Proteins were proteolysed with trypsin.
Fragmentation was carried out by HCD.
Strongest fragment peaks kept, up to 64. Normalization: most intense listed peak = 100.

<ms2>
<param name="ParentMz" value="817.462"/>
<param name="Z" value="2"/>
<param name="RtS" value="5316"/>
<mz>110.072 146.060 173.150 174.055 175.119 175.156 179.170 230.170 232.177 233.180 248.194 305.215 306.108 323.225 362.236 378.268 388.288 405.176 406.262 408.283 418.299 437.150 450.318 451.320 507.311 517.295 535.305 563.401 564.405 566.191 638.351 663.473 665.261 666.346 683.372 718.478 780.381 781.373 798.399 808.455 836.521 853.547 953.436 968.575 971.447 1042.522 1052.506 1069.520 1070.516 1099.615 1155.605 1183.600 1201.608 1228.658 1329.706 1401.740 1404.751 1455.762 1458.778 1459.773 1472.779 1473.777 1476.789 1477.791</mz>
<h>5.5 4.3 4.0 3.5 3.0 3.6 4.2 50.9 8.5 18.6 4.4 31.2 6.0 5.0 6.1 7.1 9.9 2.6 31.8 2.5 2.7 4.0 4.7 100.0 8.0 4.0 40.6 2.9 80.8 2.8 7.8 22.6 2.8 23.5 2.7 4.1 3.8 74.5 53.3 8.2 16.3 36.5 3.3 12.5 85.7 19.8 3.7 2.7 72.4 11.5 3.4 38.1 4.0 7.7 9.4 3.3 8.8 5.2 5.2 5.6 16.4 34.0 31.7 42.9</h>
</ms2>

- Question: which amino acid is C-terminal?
  Lysine, written K.

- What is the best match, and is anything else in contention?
  (tmtpro)-TEMDW(kyn)VLK(tmtpro) (0.90)

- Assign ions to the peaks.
  451.320 (y1+), 971.447 (b5+), 564.405 (y2+), 781.373 (b4+), 1070.516 (b6+), 535.305 (b2+), 1183.600 (b7+), 853.547 (y4+), 406.262 (b1+), 305.215 (intact tag), 666.346 (b3+), 663.473 (y3+), 1042.522 (a6+), 836.521 (y4-NH3+), 968.575 (y5+), 1099.615 (y6+), 808.455 (precursor-H2O++), 507.311 (a2+), 638.351 (a3+), 1228.658 (y7+), 378.268 (a1+), 306.108 (int DW(kyn)), 517.295 (b2-H2O+), 437.150 (int MDW(kyn)), 1052.506 (b6-H2O+), 1155.605 (a7+), 953.436 (b5-H2O+), 566.191 (int EMDW(kyn)), 405.176 (int DW(kyn)V)